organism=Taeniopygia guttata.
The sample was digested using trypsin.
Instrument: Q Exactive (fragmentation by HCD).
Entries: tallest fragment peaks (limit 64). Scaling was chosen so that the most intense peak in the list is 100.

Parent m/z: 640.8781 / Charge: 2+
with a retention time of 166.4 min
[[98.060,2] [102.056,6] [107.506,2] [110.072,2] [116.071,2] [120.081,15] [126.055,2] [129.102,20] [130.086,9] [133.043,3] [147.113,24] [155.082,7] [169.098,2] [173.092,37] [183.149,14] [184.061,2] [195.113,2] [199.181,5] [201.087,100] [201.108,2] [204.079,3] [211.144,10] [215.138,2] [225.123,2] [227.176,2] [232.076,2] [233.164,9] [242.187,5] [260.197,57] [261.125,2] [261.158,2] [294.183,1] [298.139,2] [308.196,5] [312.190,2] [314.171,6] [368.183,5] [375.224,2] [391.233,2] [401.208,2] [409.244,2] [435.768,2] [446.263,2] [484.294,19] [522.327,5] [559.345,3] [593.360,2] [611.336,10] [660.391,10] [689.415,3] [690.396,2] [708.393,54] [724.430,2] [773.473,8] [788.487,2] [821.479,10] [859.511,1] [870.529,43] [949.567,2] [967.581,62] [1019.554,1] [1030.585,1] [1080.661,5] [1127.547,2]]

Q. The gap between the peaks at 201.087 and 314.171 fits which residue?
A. The match is leucine or isoleucine (L/I): gap 113.084, residue mass 113.084.

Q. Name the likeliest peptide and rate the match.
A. AELPPLTLADIK (confidence 99%)

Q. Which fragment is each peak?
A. {"imm. E": 102.056, "y1-H2O": 129.102, "y1-NH3": 130.086, "y1": 147.113, "a2": 173.092, "internal-LP-CO": 183.149, "internal-PP": 195.113, "b2": 201.087, "internal-LP": 211.144, "internal-LT": 215.138, "y2-H2O": 242.187, "y2": 260.197, "internal-PLT-H2O": 294.183, "internal-LPP": 308.196, "internal-PLT": 312.190, "b3": 314.171, "y3": 375.224, "internal-PPLT": 409.244, "y8++": 435.768, "y4": 446.263, "y9++": 484.294, "internal-PPLTL": 522.327, "y5": 559.345, "internal-PLTLAD": 611.336, "y6": 660.391, "y7": 773.473, "y8": 870.529, "y9-H2O": 949.567, "y9": 967.581, "y10": 1080.661}

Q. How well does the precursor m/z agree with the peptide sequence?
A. We calculate m/z 640.8767, so the error is +2.3 ppm.

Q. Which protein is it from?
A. Acyl carrier protein (NDUFAB1, B5G0K6), residues 57 to 68 (other genes whose proteins hold it: 2).

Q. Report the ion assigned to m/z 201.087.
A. The ion b2 accounts for m/z 201.087: the first 2 residues (AE), charge 1+.